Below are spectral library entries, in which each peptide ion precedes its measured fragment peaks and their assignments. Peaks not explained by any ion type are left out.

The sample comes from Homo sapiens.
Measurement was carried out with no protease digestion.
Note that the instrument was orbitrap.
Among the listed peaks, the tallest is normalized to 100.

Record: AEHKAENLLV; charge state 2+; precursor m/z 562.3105
84.045 6 Imm-E-H2O
84.081 20 Imm-K-NH3
86.097 77 Imm-L/I
87.056 1 Imm-N
102.056 5 Imm-E
110.072 16 Imm-H
118.087 8 y1
173.093 12 a2
199.182 5 int LL-CO
200.140 5 int KA
201.087 8 b2
227.176 3 int LL
228.134 3 int NL
231.171 15 y2
315.129 2 int AEN
320.136 2 b3-H2O
338.148 7 b3
428.214 2 int AENL
438.224 3 b8-H2O^2
466.242 5 b4
519.274 4 b5-H2O
537.281 3 b5
666.317 5 b6
763.339 13 b7-NH3
780.368 18 b7
865.453 63 a8
875.434 1 b8-H2O
876.422 44 b8-NH3
893.447 100 b8
923.514 1 y8
978.540 27 a9
989.509 7 b9-NH3
1006.529 14 b9
Match probability: 99%

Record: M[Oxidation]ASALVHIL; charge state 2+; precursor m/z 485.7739
72.082 38 Imm-V
86.097 100 Imm-L/I
110.072 55 Imm-H
120.048 3 a1
132.102 14 y1
155.082 13 b2-CH4SO
191.086 69 a2
219.080 44 b2
242.116 3 b3-CH4SO
245.187 10 y2
272.162 5 int SAL
306.113 4 b3
350.220 20 int LVH
363.685 13 b7^2
371.231 2 int SALV
377.149 4 b4
382.246 36 y3
421.256 10 int ALVH
426.237 2 b5-CH4SO
481.316 15 y4
525.304 21 b6-CH4SO
571.294 3 b6-H2O
594.397 7 y5
662.362 71 b7-CH4SO
665.431 8 y6
708.352 11 b7-H2O
726.359 3 b7
752.468 15 y7
775.448 9 b8-CH4SO
Match probability: 99%

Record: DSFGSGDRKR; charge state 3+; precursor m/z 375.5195
88.040 8 a1
112.087 1 Imm-R-NH3
120.081 31 Imm-F
175.072 22 a2
175.119 11 y1
185.056 2 b2-H2O
203.066 8 b2
205.098 2 int FG
303.214 1 y2
308.168 2 y8^3
332.124 1 b3-H2O
459.318 13 y3
614.338 2 y5-NH3
631.362 3 y5
701.374 5 y6-NH3
718.396 10 y6
757.406 14 y7-H2O
758.389 11 y7-NH3
775.417 100 y7
922.484 99 y8
1009.517 12 y9
Match probability: 99%